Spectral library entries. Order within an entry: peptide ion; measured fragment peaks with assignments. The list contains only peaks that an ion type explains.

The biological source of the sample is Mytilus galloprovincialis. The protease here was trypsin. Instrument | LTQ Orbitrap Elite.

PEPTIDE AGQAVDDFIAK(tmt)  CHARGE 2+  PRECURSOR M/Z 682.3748
101.0704	62	a2+
120.0806	28	Imm-F
229.1296	13	a3+
230.1698	79	cleaved tag
257.1238	99	b3+
286.1390	7	int. AVD
300.1658	7	a4+
311.1343	6	b4-NH3+
328.1608	55	b4+
330.1283	11	int. VDD
376.2758	73	y1+
378.1294	18	int. DDF
447.3128	100	y2+
560.3964	51	y3+
707.4648	37	y4+
822.4888	42	y5+
937.5192	48	y6+
1036.5850	19	y7+
1107.6233	19	y8+
Confidence: high, 99%